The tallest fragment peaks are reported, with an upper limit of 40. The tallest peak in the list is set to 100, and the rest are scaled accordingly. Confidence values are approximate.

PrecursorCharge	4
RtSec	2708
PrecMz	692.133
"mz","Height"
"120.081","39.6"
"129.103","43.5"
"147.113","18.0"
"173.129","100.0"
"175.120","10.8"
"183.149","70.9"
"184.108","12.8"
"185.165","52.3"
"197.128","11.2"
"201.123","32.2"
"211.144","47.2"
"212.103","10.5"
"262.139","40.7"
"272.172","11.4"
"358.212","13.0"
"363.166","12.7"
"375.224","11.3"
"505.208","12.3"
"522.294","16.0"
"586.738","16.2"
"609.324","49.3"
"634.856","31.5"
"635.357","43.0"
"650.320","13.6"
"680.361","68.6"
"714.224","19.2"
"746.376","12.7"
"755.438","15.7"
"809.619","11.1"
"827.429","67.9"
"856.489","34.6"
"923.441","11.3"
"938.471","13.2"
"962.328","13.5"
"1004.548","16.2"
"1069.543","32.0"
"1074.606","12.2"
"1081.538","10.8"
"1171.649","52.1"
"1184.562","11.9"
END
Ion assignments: y1 +K at 147.113, y2 +D at 262.139, y3 +I at 375.224, y4 +F at 522.294, y5 +S at 609.324, y6 +A at 680.361, y7 +F at 827.429, y1-H2O at 129.103, y8-NH3 at 938.471, b2-NH3 at 211.144, immonium F at 120.081
Putative peptide: KVKSREREQIKSLNNQFASFIDK
Confidence in the match: 90%
Competing matches: n/a
Mods: none; Calculated mass: 2764.4984 Da; Explained intensity: 37%; Cleavages seen: 7 of 22; Species: Homo sapiens

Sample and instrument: Organism(s): Homo sapiens. Fragmentation was carried out by HCD.